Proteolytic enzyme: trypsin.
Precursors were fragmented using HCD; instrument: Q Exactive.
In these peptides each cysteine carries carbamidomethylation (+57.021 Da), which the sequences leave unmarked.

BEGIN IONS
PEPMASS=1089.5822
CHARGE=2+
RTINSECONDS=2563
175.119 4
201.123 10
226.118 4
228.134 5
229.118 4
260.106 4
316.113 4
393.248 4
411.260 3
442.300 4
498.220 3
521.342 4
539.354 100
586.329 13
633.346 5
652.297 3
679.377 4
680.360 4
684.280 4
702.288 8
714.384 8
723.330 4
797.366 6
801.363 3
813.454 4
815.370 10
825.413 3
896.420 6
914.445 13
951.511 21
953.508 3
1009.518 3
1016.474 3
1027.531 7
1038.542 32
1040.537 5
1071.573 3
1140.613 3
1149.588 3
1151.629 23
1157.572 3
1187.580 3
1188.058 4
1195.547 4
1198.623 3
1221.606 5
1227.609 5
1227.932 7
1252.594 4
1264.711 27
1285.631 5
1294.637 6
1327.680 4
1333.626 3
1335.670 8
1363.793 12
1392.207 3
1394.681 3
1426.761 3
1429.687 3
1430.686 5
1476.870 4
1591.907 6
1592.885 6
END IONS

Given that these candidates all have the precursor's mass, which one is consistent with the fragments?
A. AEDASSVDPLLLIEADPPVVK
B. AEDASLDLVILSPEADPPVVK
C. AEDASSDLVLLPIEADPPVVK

Candidate B. A count of matched b and y ions gives 3 for A, 15 for B and 3 for C.

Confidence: almost certain
Marked peaks: internal-SL at 201.123 | internal-LD at 229.118 | b3 at 316.113 | internal-PPVV at 393.248 | internal-ILSP at 411.260 | y4 at 442.300 | y5 at 539.354 | b7-H2O at 684.280 | b7 at 702.288 | b8-H2O at 797.366 | b8 at 815.370 | b9 at 914.445 | y9 at 951.511 | b10-H2O at 1009.518 | b10 at 1027.531 | y10 at 1038.542 | b11 at 1140.613 | y11 at 1151.629 | y12 at 1264.711 | y13 at 1363.793 | y14 at 1476.870 | y15 at 1591.907